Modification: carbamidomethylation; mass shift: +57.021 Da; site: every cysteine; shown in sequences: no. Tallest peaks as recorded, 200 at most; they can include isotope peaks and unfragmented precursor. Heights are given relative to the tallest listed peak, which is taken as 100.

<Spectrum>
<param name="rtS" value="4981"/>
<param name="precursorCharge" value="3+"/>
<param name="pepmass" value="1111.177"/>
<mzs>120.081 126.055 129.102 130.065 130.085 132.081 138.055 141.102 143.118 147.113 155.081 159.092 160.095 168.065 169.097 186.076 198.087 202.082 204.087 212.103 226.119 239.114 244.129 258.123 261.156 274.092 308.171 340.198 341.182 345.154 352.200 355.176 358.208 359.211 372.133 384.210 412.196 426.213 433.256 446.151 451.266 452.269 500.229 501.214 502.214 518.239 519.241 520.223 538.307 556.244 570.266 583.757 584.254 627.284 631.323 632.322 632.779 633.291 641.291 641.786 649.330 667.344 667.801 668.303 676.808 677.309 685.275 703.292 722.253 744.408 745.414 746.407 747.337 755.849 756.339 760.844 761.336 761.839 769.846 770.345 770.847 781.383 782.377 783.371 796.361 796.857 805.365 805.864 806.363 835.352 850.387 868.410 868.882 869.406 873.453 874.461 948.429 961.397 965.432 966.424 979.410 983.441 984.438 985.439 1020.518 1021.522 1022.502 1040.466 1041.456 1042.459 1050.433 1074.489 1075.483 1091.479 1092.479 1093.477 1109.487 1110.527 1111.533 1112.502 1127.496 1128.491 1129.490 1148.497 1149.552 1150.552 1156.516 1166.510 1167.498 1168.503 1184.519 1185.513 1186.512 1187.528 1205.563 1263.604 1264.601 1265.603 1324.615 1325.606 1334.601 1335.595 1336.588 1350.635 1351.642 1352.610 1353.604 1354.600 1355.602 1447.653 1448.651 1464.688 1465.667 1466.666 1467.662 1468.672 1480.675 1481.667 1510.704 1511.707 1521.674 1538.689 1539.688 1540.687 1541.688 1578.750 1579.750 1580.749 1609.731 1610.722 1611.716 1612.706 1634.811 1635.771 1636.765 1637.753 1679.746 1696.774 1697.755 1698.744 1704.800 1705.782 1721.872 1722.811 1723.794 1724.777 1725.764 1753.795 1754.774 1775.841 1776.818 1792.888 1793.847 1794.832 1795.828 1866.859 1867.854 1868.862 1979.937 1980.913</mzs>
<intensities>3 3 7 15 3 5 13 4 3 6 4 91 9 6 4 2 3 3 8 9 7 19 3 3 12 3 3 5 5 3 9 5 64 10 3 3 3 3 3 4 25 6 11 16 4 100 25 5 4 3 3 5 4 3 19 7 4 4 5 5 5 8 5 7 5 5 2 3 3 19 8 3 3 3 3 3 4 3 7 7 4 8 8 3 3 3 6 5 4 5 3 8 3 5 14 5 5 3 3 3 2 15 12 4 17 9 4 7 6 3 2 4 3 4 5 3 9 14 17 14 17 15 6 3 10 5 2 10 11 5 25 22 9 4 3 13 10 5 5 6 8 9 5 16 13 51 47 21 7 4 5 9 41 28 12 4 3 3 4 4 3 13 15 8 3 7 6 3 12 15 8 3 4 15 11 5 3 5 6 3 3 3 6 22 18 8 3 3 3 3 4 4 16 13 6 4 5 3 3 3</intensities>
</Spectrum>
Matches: {"HTIVSENSDGSGPAWASGLN(+0.98)SNEFELICPNK": 0.99}
Mods: deamidation on N20 | Elemental formula: C142H215N39O52S | Matched intensity: 80% | Cleavages seen: 28 of 30 | Residues the ladder does not order: H1-T2, S5-E6
Peak identities: y1 147.113, y2 261.156, y3 358.208, y4 518.239, y5 631.323, y6 744.408, y7 873.453, y8 1020.518, y9 1149.552, y10 1263.604, y11 1350.635, y12 1465.667, y13 1578.750, y14 1635.771, y15 1722.811, y16 1793.847, b2 239.114, b3 352.200, b4 451.266, b6 667.344, b7 781.383, b8 868.410, b9 983.441, b10 1040.466, b11 1127.496, b12 1184.519, b13++ 641.291, b14 1352.610, b14++ 676.808, b15 1538.689, b15++ 769.846, b16 1609.731, b16++ 805.365, b19 1866.859, b23++ 1156.516, y1-H2O 129.102, y1-NH3 130.085, y2-NH3 244.129, y3-H2O 340.198, y3-NH3 341.182, y4-H2O 500.229, y4-NH3 501.214, y12-H2O 1447.653, y15-H2O 1704.800, y15-NH3 1705.782, y16-H2O 1775.841, y16-NH3 1776.818, y28-H2O++ 1481.667, b4-H2O 433.256, b6-H2O 649.330, b9-H2O 965.432, b9-NH3 966.424, b11-H2O 1109.487, b12-H2O 1166.510, b12-NH3 1167.498, b12-H2O++ 583.757, b13-NH3++ 632.779, b14-H2O 1334.601, b14-H2O++ 667.801, b15-NH3 1521.674, b15-H2O++ 760.844, b15-NH3++ 761.336, b16-H2O++ 796.361, b18-NH3++ 868.882, a14 1324.615, internal PA-CO 141.102, internal GP 155.081, internal PA 169.097, internal NS 202.082, internal PN 212.103, internal GPA 226.119, internal AW 258.123, internal WAS 345.154, internal PAW 355.176, internal CPN 372.133, internal GPAW 412.196, internal PAWA 426.213, internal ENSD 446.151, internal EFEL 519.241, internal PAWASG 570.266, imm. F 120.081, imm. W 159.092, imm. W iso1 160.095, y3 iso1 359.211, b4 iso1 452.269, y4-NH3 iso1 502.214, b12-H2O++ iso1 584.254, y5 iso1 632.322, b14-H2O++ iso1 668.303, b14++ iso1 677.309, y6 iso1 745.414, b15-NH3++ iso1 761.839, b15++ iso1 770.345, b15++ iso2 770.847, b16-H2O++ iso1 796.857, b16++ iso1 805.864, b16++ iso2 806.363, b8 iso1 869.406, y7 iso1 874.461, b9 iso1 984.438, b9 iso2 985.439, y8 iso1 1021.522, b11 iso1 1128.491, b11 iso2 1129.490, y9 iso1 1150.552, b12-NH3 iso1 1168.503, b12 iso1 1185.513, b12 iso2 1186.512, y10 iso1 1264.601, y10 iso2 1265.603, b14-H2O iso1 1335.595, b14-H2O iso2 1336.588, y11 iso1 1351.642, b14 iso1 1353.604, b14 iso2 1354.600, b14 iso3 1355.602, y12-H2O iso1 1448.651, y12 iso1 1466.666, y12 iso2 1467.662, y12 iso3 1468.672, b15 iso1 1539.688, b15 iso2 1540.687, b15 iso3 1541.688, y13 iso1 1579.750, y13 iso2 1580.749, b16 iso1 1610.722, b16 iso2 1611.716, b16 iso3 1612.706, y14 iso1 1636.765, b19 iso1 1867.854, b19 iso2 1868.862

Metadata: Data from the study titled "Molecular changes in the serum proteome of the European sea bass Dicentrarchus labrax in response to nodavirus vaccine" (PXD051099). The biological source of the sample is Dicentrarchus labrax. The digest was prepared with trypsin. Mass spectrometer: Orbitrap Exploris 480.